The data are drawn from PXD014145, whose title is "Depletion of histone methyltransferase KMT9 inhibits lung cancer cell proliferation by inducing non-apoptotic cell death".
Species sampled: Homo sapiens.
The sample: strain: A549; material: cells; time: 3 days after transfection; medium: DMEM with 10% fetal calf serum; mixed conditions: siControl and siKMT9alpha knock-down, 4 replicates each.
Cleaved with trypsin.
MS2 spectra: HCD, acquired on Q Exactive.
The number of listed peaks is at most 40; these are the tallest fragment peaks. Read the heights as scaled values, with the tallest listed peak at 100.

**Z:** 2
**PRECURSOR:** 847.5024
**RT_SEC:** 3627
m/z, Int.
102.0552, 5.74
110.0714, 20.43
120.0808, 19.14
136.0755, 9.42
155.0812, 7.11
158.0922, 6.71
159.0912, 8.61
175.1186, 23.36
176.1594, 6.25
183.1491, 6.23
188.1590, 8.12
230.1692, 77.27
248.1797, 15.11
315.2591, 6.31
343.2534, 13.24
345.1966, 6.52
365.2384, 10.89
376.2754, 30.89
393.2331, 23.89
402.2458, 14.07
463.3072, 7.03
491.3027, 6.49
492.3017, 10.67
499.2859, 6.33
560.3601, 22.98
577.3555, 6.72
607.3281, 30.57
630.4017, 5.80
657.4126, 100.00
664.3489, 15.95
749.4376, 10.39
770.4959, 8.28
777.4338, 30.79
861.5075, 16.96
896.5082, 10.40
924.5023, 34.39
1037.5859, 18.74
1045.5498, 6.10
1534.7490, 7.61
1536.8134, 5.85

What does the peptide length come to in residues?
11 residues in total.

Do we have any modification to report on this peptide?
Yes. On the peptide: a TMT 6/10/11-plex tag on the N-terminus and a TMT 6/10/11-plex tag on K11.

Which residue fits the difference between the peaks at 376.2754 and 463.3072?
A residue mass of 87.0320, that of serine (S), matches the observed gap of 87.0318.

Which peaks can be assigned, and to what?
376.2754 y1 +K[+229.1629], 463.3072 y2 +S, 560.3601 y3 +P, 657.4126 y4 +P, 770.4959 y5 +L, 393.2331 b1 +[+229.1629]-Y, 492.3017 b2 +V, 607.3281 b3 +D, 664.3489 b4 +G, 777.4338 b5 +L, 924.5023 b6 +F, 1037.5859 b7 +L, 365.2384 a1, 749.4376 a5, 896.5082 a6, 120.0808 immonium F, 136.0755 immonium Y, 230.1692 whole tag

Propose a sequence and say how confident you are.
1. [+229.1629]-YVDGLFLPPSK[+229.1629] [confident, 99%]

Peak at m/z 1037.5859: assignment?
m/z 1037.5859: b7, the first 7 residues (YVDGLFL), charge 1+.

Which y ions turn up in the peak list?
y1, y2, y3, y4 and y5.

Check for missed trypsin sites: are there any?
Count: 0.

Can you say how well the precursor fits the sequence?
Calc. m/z 847.5001, error +2.7 ppm.